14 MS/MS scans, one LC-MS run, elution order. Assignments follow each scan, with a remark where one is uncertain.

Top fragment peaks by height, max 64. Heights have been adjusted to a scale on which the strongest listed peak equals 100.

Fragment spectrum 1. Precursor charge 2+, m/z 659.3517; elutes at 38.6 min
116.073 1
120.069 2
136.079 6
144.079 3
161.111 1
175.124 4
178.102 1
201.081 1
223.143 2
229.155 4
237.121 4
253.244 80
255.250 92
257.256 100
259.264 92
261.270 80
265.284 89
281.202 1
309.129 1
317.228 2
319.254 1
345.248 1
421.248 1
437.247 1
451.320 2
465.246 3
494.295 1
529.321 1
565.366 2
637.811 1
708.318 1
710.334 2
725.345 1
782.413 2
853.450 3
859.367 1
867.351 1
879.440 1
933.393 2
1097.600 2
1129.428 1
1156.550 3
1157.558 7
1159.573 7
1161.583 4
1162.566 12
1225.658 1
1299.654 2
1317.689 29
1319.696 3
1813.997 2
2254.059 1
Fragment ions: 437.247 [a1+], 451.320 [y1+], 465.246 [b1+], 565.366 [y3+], 782.413 [y5+], 853.450 [y6+], 1317.689 [precursor+]
Peptide matches:
  [+304.2071]-C[+57.0215]AGC[+57.0215]GGK[+304.2071]: very likely

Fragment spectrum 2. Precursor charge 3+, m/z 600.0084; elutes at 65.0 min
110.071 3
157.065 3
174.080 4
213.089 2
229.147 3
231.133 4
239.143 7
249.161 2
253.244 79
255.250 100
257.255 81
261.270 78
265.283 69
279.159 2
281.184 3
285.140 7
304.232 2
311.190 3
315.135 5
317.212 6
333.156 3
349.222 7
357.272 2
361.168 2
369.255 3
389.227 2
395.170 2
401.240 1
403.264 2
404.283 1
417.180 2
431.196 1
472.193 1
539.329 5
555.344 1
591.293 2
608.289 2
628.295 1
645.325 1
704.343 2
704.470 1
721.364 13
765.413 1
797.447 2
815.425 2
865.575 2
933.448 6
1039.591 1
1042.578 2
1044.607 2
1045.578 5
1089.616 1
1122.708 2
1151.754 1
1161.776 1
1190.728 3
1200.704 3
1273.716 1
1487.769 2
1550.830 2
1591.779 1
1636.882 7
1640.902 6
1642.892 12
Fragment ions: 369.255 [b1++], 539.329 [b4++], 608.289 [y5+], 704.343 [y6-NH3+], 721.364 [y6+], 865.575 [b2+], 933.448 [y8+], 1190.728 [b5+]
Peptide matches:
  [+304.2071]-K[+304.2071]QPDITNSMR: very likely

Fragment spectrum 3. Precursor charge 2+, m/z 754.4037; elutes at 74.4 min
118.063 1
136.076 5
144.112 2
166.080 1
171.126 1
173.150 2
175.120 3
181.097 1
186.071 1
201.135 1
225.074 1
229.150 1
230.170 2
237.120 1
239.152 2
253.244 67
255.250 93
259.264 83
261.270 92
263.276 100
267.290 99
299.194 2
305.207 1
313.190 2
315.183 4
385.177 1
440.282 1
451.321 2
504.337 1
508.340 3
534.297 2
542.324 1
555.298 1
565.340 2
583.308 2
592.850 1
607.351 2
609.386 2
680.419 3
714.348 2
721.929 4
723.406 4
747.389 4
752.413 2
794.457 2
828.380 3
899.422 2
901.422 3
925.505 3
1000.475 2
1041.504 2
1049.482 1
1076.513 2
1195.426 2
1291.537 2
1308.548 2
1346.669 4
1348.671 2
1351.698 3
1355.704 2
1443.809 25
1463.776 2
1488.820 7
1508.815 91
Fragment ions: 136.076 [imm. Y], 451.321 [y1+], 508.340 [y2+], 583.308 [b2+], 609.386 [y3+], 680.419 [y4+], 714.348 [b3+], 794.457 [y5+], 828.380 [b4+], 899.422 [b5+], 925.505 [y6+], 1000.475 [b6+]
Peptide matches:
  [+304.2071]-DYMNATGK[+304.2071]: very likely
Source protein: Nicotinamide-nucleotide adenylyltransferase (Nmnat1, A0A9J7K2S8)
Position in protein: 81-88
Taxon: Cricetulus griseus

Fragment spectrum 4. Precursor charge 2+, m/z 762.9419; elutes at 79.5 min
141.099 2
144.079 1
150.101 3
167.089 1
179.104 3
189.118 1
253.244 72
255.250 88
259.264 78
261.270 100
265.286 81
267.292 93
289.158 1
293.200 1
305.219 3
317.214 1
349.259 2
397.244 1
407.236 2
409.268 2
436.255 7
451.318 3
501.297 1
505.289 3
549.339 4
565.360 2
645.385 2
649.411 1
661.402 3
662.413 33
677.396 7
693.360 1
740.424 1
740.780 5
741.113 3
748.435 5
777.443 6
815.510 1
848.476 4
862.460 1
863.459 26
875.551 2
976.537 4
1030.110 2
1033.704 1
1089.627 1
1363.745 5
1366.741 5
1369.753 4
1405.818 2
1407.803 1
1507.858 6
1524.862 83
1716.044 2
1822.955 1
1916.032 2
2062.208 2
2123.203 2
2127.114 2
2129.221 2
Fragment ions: 436.255 [b1+], 451.318 [y1+], 549.339 [b2+], 565.360 [y2+], 645.385 [y3-NH3+], 649.411 [a3+], 662.413 [y3+], 677.396 [b3+], 748.435 [b4+], 777.443 [y4+], 848.476 [y5+], 863.459 [b5+], 976.537 [y6+], 1089.627 [y7+], 1524.862 [precursor+]
Peptide matches:
  [+304.2071]-MLQADPNK[+304.2071]: very likely
Source protein: RNA-splicing ligase RtcB homolog (Rtcb, A0A061IPK2)
Position in protein: 199-206
Taxon: Cricetulus griseus

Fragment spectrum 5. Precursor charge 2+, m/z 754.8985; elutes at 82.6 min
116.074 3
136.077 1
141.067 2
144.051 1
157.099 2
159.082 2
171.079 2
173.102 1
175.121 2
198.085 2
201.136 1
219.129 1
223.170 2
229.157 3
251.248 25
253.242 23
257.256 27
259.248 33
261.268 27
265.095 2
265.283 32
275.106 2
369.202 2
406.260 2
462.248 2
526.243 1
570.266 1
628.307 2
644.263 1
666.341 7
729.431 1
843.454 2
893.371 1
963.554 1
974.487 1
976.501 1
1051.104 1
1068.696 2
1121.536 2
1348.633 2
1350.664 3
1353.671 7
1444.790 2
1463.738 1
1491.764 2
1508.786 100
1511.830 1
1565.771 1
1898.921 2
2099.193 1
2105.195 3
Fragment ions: 175.121 [y1+], 406.260 [b1+], 666.341 [b3+], 843.454 [y7+], 974.487 [y8+], 1508.786 [precursor+]
Peptide matches:
  [+304.2071]-TEMPC[+57.0215]QALVR: very likely
Source protein: Cytoskeleton-associated protein 5 (Ckap5, A0A8C2M2M6)
Position in protein: 633-642
Taxon: Cricetulus griseus

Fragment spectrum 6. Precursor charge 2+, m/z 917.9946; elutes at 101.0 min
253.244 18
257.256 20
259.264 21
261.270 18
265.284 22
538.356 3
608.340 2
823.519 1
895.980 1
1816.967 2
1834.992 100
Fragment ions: 538.356 [y2+], 608.340 [b3+], 823.519 [y5+], 1834.992 [precursor+]
Peptide matches:
  [+304.2071]-TMATMGDTLASK[+304.2071]: very likely

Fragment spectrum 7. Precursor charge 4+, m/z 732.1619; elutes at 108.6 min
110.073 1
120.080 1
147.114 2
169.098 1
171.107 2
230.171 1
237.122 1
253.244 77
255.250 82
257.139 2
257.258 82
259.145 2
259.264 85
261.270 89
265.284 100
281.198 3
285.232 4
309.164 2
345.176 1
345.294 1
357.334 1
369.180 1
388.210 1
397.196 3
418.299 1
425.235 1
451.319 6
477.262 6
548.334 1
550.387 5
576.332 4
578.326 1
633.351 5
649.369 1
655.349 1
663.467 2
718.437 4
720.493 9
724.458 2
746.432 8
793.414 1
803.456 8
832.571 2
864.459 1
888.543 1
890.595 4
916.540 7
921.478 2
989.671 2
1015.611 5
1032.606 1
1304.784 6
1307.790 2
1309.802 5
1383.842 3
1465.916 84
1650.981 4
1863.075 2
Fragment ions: 418.299 [b1+], 451.319 [y1+], 578.326 [b2+], 649.369 [b3+], 793.414 [b5+], 864.459 [b6+], 921.478 [b7+], 1383.842 [y6+], 1650.981 [y9+], 1863.075 [y11+]
Peptide matches:
  [+304.2071]-LC[+57.0215]ASGAGAAPDPAVEEIK[+304.2071]EK[+304.2071]: very likely
Source protein: Cytosolic Fe-S cluster assembly factor NUBP1 (Nubp1, A0A061HZP1)
Position in protein: 30-49
Taxon: Cricetulus griseus

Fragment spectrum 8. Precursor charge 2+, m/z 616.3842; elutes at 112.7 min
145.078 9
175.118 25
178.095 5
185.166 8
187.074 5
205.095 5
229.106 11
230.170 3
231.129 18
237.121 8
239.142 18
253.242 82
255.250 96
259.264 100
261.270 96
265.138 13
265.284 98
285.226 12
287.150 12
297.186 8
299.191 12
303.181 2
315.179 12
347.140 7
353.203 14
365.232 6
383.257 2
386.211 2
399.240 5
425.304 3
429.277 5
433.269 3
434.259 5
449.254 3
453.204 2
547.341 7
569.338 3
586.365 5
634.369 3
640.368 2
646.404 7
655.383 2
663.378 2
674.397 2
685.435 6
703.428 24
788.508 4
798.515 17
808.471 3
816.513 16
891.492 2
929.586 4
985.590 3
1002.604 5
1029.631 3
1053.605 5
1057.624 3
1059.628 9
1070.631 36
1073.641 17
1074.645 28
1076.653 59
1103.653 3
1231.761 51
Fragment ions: 175.118 [y1+], 303.181 [y2+], 399.240 [y3-NH3+], 434.259 [b1+], 547.341 [b2+], 569.338 [y5-NH3+], 586.365 [y5+], 646.404 [b3+], 685.435 [y6+], 703.428 [b4+], 798.515 [y7+], 816.513 [b5+], 929.586 [b6+], 1231.761 [precursor+]
Peptide matches:
  [+304.2071]-ELVGLLQR: very likely
Source protein: Phospholysine phosphohistidine inorganic pyrophosphate phosphatase (Lhpp, A0A8C2MTG4)
Position in protein: 63-70
Taxon: Cricetulus griseus

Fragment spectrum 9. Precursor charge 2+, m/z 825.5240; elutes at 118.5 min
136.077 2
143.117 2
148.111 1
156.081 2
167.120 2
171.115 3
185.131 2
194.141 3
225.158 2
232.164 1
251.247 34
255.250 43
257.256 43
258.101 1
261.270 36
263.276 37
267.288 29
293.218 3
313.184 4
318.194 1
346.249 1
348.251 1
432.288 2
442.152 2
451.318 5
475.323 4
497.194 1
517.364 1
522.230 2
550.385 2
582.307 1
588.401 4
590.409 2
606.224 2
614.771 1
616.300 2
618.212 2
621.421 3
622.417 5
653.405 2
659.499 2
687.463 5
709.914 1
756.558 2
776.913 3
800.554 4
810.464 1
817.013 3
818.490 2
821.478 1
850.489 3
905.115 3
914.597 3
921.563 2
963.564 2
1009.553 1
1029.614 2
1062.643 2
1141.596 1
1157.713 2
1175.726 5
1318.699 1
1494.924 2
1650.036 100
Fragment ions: 348.251 [a1+], 451.318 [y1+], 475.323 [b2+], 588.401 [b3+], 621.421 [y3+], 687.463 [b4+], 800.554 [b5+], 817.013 [precursor-NH3++], 850.489 [y5+], 914.597 [b6+], 963.564 [y6+], 1029.614 [b7+], 1062.643 [y7+], 1157.713 [y8-H2O+], 1175.726 [y8+], 1650.036 [precursor+]
Peptide matches:
  [+304.2071]-AVIVLNDGIK[+304.2071]: very likely

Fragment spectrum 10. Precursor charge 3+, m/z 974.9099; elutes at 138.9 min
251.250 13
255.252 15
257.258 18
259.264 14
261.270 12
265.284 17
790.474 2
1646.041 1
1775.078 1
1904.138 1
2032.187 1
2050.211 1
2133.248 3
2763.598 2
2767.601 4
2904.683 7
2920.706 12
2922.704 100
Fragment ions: 790.474 [y4+], 1646.041 [b9+], 1775.078 [b10+], 1904.138 [b11+], 2032.187 [b12+], 2050.211 [y12+], 2133.248 [b13+], 2922.704 [precursor+]
Peptide matches:
  [+304.2071]-DQLIVNLLK[+304.2071]EEQTPQNK[+304.2071]: very likely

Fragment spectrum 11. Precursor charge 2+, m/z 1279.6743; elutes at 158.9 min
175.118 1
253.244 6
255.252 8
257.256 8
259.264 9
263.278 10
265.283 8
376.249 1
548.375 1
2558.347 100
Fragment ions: 175.118 [y1+], 376.249 [b1+], 2558.347 [precursor+]
Peptide matches:
  [+304.2071]-APSQLYSVEFSEEPFGVIVR: toss-up

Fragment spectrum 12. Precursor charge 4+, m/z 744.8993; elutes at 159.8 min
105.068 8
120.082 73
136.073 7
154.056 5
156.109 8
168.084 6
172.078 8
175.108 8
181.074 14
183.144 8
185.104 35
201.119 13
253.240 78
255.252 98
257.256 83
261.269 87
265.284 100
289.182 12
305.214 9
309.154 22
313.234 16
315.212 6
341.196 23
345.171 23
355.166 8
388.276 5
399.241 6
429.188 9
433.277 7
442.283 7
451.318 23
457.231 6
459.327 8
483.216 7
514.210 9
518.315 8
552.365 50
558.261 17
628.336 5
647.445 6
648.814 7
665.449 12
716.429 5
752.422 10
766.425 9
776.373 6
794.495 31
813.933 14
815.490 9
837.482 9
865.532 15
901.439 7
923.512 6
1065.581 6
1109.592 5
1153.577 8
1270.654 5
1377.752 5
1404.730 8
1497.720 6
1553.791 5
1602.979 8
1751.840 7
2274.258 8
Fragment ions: 120.082 [imm. F], 305.214 [cleaved tag], 355.166 [b4-H2O+], 433.277 [y5++], 451.318 [y1+], 483.216 [b5-H2O+], 552.365 [y2+], 558.261 [b6+], 647.445 [y3-H2O+], 665.449 [y3+], 752.422 [internal FDGK[+304.2071]], 794.495 [y4+], 865.532 [y5+]
Peptide matches:
  [+42.0106]-AATSQGNFDGK[+304.2071]FEALDLAELTK[+304.2071]: very likely
Source protein: FUN14 domain-containing protein 2 (Fundc2, G3HV88)
Position in protein: 2-23
Taxon: Cricetulus griseus

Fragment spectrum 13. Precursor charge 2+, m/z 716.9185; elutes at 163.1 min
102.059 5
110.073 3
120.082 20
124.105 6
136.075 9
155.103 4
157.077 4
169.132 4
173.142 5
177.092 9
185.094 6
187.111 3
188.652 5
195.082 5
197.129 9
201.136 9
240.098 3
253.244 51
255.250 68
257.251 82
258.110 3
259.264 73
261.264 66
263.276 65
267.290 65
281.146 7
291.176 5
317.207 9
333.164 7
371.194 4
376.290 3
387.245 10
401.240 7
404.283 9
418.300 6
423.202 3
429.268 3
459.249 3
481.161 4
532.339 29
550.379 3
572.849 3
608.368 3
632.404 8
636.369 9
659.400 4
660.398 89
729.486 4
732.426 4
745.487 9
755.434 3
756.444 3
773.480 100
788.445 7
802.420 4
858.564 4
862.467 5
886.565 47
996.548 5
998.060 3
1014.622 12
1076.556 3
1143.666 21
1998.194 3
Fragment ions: 371.194 [internal LQE], 376.290 [a1+], 404.283 [b1+], 532.339 [b2+], 632.404 [a3+], 660.398 [b3+], 745.487 [a4+], 755.434 [y7-H2O+], 773.480 [b4+], 886.565 [b5+], 1014.622 [b6+], 1143.666 [b7+]
Peptide matches:
  [+304.2071]-VQQLLQEISA: near certain

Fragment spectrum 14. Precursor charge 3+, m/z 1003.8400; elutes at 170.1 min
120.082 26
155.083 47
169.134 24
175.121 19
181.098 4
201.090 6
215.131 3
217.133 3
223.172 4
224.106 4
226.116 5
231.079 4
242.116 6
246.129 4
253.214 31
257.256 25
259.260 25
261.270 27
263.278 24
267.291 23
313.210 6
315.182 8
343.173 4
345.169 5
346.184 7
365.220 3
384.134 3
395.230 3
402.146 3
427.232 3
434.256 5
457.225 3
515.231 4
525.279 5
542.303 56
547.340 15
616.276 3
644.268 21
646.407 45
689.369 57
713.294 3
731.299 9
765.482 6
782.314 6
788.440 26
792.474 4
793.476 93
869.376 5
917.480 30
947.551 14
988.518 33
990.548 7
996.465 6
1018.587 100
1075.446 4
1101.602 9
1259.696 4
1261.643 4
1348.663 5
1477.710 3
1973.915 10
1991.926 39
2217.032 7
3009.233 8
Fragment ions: 120.082 [imm. F], 155.083 [internal PG], 175.121 [y1+], 226.116 [internal PGA], 346.184 [y3+], 402.146 [internal PGSC[+57.0215]], 434.256 [b1+], 515.231 [internal PGSC[+57.0215]L], 525.279 [y5-NH3+], 542.303 [y5+], 547.340 [b2+], 644.268 [internal PGSC[+57.0215]LE], 646.407 [b3+], 689.369 [y6+], 765.482 [a4+], 788.440 [y7+], 793.476 [b4+], 917.480 [y8+], 947.551 [b6+], 988.518 [y9+], 996.465 [y18++], 1018.587 [b7+], 1101.602 [y10+], 1259.696 [b10+], 1261.643 [y11+], 1348.663 [y12+], 1477.710 [y13+], 1973.915 [y18-H2O+], 1991.926 [y18+], 2217.032 [y21+]
Peptide matches:
  [+304.2071]-EIVFPGAPGSC[+57.0215]LESC[+57.0215]LAEVFPVGNR: near certain
Source protein: Fructose-2,6-bisphosphatase TIGAR (Tigar, G3GUK0)
Position in protein: 151-175
Taxon: Cricetulus griseus

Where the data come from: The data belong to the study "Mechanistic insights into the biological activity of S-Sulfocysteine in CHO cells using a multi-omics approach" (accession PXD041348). The biological source of the sample is Cricetulus griseus. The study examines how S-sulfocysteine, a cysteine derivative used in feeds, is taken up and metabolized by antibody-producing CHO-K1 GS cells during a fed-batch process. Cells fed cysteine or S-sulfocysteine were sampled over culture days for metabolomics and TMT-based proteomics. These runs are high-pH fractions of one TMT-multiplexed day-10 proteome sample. Conditions of this sample: run type: fraction series; strain: CHO-K1 GS; material: cells; extract: tryptic peptides, high pH reversed-phase fraction; fraction: fraction 3. enzyme=trypsin. Spectra from timsTOF Pro.